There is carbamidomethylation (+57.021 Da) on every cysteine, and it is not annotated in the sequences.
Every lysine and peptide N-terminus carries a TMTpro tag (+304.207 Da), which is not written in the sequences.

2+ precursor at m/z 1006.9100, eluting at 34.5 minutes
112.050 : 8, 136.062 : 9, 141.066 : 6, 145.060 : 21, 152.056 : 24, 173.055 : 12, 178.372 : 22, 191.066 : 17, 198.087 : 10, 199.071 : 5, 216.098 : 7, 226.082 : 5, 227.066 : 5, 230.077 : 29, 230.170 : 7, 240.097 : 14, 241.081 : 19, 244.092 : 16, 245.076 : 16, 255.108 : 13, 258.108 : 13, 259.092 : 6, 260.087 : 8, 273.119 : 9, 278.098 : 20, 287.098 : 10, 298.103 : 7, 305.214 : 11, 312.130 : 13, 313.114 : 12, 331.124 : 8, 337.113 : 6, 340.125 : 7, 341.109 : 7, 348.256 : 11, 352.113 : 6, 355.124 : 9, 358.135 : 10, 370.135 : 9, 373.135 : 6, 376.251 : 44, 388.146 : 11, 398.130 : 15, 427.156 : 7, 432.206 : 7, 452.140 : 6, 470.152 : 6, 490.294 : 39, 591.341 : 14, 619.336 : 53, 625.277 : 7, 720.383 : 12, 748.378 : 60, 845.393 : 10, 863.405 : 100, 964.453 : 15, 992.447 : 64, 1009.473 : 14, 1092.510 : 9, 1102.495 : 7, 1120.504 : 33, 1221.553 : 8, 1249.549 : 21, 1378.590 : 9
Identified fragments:
- 191.066: y2+ +GD
- 278.098: y3+ +S
- 376.251: b1+ +A
- 490.294: b2+ +N
- 619.336: b3+ +E
- 748.378: b4+ +E
- 863.405: b5+ +D
- 992.447: b6+ +E
- 1120.504: b7+ +Q
- 1249.549: b8+ +E
- 1378.590: b9+ +E
- 173.055: y2-H2O+
- 260.087: y3-H2O+
- 331.124: y4-H2O+
- 388.146: y5-H2O+
- 845.393: b5-H2O+
- 1102.495: b7-H2O+
- 348.256: a1+
- 591.341: a3+
- 720.383: a4+
- 964.453: a6+
- 1092.510: a7+
- 1221.553: a8+
- 145.060: internal SG
- 198.087: internal GAS-H2O
- 216.098: internal GAS
- 226.082: internal NE-H2O
- 227.066: internal ED-H2O
- 230.077: internal GGD
- 240.097: internal EQ-H2O
- 241.081: internal EE-H2O
- 244.092: internal NE
- 245.076: internal ED
- 258.108: internal EQ
- 259.092: internal EE
- 273.119: internal GASG
- 287.098: internal GGDG
- 355.124: internal NEE-H2O
- 373.135: internal NEE
- 305.214: tag ion
Top candidate: ANEEDEQEEGGDGASGD (confidence 99%)
PTMs: only the fixed ones
Share of listed intensity explained: 77%
Cleavages seen: 11 of 16
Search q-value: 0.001
From protein: 28 kDa heat- and acid-stable phosphoprotein (Pdap1, Q3UHX2)
Protein's organism: Mus musculus
Observed mass: 2011.805 Da
Residues whose order the peaks leave open: G10-A14, G16-D17

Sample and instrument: The biological source of the sample is Mus musculus. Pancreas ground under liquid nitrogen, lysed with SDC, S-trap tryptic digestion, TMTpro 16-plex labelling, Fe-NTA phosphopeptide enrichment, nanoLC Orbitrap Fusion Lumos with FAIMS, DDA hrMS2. Recorded for this sample: material: pancreas tissue; extract: phosphopeptide enrichment (Fe-NTA). Digested with trypsin. Data were collected with HCD fragmentation on Orbitrap Fusion Lumos.